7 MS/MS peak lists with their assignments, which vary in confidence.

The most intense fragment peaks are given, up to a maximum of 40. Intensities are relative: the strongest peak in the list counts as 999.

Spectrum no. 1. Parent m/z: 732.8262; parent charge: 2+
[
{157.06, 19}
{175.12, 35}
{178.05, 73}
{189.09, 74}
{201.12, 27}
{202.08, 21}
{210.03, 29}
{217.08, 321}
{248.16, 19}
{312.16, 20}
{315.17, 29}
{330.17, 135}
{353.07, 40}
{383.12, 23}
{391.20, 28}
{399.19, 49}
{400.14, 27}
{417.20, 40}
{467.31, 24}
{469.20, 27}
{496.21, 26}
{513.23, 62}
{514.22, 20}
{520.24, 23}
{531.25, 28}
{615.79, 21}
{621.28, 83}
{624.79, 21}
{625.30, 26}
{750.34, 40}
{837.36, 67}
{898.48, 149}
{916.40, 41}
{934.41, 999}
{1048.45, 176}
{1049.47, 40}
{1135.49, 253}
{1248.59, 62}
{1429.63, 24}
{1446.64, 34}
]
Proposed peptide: SELSNPSETESER
Conf.: firm, 99%
Other candidates: none in contention
Fragment assignments: 175.12 (y1); 189.09 (a2); 201.12 (LS internal); 202.08 (SN internal); 217.08 (b2); 312.16 (b3-H2O); 315.17 (LSN internal); 330.17 (b3); 391.20 (y3); 399.19 (b4-H2O); 417.20 (b4); 513.23 (b5-H2O); 520.24 (y4); 531.25 (b5); 615.79 (y11-H2O^2); 621.28 (y5); 624.79 (y11^2); 837.36 (y7); 916.40 (y8-H2O); 934.41 (y8); 1048.45 (y9); 1135.49 (y10); 1248.59 (y11)

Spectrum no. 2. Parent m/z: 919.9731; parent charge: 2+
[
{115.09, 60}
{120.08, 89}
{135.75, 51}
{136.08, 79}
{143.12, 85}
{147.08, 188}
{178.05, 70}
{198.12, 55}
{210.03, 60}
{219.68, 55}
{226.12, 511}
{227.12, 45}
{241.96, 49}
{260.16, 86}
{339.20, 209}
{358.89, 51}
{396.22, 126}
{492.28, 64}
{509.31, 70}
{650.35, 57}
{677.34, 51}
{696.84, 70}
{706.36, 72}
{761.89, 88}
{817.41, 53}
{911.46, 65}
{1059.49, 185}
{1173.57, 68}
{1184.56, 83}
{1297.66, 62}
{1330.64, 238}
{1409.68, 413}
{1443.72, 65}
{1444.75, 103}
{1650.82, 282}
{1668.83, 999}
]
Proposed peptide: GLPQLGTLGAGNHYAEIQ
Conf.: good, 90%
Other candidates: none in contention
Fragment assignments: 136.08 (Imm-Y); 143.12 (a2); 147.08 (y1); 198.12 (PQ-CO internal); 226.12 (PQ internal); 260.16 (y2); 339.20 (LPQ internal); 396.22 (b4); 509.31 (b5); 650.35 (b7-NH3); 911.46 (precursor-NH3^2); 1059.49 (y10); 1330.64 (y13); 1443.72 (y14); 1650.82 (y16-H2O); 1668.83 (y16)

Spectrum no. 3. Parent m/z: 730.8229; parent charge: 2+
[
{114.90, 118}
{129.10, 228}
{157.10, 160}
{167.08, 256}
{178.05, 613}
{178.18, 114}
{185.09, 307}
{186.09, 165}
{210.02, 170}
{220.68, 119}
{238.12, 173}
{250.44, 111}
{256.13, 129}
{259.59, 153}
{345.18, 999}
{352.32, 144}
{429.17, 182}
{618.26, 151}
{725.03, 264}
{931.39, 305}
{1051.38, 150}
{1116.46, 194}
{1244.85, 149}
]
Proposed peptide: GQPGNAYDGAGQPSAA
Conf.: tentative, 60%
Other candidates: other (tentative, 40%)
Fragment assignments: 186.09 (b2); 238.12 (PSA-H2O internal); 256.13 (PSA internal); 345.18 (y4); 931.39 (b10); 1116.46 (b12)

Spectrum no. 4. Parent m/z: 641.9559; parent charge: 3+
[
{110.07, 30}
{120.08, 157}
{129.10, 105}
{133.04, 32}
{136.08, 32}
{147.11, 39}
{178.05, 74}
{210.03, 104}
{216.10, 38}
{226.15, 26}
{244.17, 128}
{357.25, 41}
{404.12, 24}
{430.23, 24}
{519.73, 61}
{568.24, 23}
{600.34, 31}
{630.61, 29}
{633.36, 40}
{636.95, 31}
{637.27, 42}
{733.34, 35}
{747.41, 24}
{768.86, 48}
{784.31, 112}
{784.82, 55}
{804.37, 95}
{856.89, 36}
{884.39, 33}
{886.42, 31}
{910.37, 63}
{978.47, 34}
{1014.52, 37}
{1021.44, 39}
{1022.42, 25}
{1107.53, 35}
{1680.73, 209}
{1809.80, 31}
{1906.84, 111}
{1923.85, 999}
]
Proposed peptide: NEC[Carbamidomethyl]FLSHKDDSPDLPK + a sodium ion in place of a proton (+21.982 Da) (site open)
Conf.: tentative, 40%
Other candidates: other (tentative, 60%)
Fragment assignments: 110.07 (Imm-H); 120.08 (Imm-F); 129.10 (y1-H2O); 133.04 (Imm-C(cam)); 147.11 (y1); 226.15 (y2-H2O); 244.17 (y2); 357.25 (y3); 519.73 (b8^2); 568.24 (b9-H2O^2); 784.31 (b13^2); 886.42 (y8); 1014.52 (y9); 1680.73 (b14); 1809.80 (y15); 1923.85 (precursor)

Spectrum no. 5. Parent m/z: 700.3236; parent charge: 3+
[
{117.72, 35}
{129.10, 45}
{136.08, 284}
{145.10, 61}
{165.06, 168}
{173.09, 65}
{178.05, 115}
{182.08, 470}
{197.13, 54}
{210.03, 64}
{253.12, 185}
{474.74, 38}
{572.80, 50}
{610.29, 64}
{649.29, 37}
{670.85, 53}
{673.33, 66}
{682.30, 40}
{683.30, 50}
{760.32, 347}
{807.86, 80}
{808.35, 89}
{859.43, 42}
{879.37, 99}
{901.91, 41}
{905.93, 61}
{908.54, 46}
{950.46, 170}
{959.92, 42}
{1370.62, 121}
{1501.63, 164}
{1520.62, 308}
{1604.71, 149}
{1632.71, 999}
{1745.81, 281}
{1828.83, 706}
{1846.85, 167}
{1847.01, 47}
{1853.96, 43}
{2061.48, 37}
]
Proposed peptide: EDEDPHRPPTSEELLTAY
Conf.: good, 90%
Other candidates: none in contention
Fragment assignments: 136.08 (Imm-Y); 145.10 (TA-CO internal); 173.09 (TA internal); 182.08 (y1); 253.12 (y2); 760.32 (b13^2); 807.86 (b14-H2O^2); 808.35 (b14-NH3^2); 879.37 (b7); 1501.63 (b13-H2O); 1604.71 (a14); 1632.71 (b14); 1745.81 (b15); 1828.83 (b16-H2O); 1846.85 (b16)

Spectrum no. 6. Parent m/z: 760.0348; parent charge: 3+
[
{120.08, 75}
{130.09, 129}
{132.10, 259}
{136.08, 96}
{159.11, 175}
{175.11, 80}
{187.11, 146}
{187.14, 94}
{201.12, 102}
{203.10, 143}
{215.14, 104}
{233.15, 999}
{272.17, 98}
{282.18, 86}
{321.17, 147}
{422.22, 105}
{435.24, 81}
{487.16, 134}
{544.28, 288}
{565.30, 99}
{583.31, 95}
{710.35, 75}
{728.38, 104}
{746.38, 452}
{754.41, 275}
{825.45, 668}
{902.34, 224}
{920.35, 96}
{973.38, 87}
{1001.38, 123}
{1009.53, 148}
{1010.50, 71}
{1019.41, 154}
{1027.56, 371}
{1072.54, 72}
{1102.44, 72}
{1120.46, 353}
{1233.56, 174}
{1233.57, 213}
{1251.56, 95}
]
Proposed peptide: TTPPSVYPLAPGC[Carbamidomethyl]GDTTGSSVTL
Conf.: good, 90%
Other candidates: none in contention
Fragment assignments: 132.10 (y1); 136.08 (Imm-Y); 159.11 (SV-CO internal); 175.11 (a2); 187.11 (SV internal); 201.12 (VT internal); 203.10 (b2); 215.14 (y2-H2O); 233.15 (y2); 282.18 (PLA internal); 487.16 (PGC[Carbamidomethyl]GD internal); 544.28 (PPSVY internal); 565.30 (b6-H2O); 583.31 (b6); 728.38 (b7-H2O); 746.38 (b7); 1009.53 (b10-H2O); 1027.56 (b10); 1233.56 (y13-H2O); 1251.56 (y13)

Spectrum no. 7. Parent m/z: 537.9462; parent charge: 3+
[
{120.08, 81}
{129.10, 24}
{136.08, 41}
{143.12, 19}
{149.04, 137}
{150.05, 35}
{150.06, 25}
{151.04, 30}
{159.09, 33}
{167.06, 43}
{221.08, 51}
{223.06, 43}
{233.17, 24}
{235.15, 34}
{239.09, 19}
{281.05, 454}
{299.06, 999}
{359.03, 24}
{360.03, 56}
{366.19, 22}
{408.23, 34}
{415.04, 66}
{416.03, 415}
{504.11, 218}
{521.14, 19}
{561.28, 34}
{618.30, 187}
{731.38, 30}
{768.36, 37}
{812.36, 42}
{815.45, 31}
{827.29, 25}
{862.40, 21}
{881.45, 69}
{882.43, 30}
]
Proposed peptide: PDHLFTGLIGGTNNR
Conf.: good, 85%
Other candidates: other (speculative, 15%)
Fragment assignments: 120.08 (Imm-F); 366.19 (y7^2); 561.28 (y5); 618.30 (y6); 731.38 (y7); 768.36 (b7); 881.45 (b8)

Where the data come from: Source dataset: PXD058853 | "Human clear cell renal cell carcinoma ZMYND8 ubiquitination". The sample was sourced from Homo sapiens. The study asks how the ubiquitin ligase adaptor SPOP modifies ZMYND8 in clear cell renal cell carcinoma and drives mTOR inhibitor resistance. For this dataset, tagged ZMYND8 was co-expressed with ubiquitin and SPOP in 293T cells and immunopurified (anti-HA or anti-Flag) to map ubiquitination sites. The digest was prepared with trypsin. The measurements were made on LTQ Orbitrap Elite. Multiply charged fragments may be listed at their singly charged m/z, since the data were charge-deconvoluted.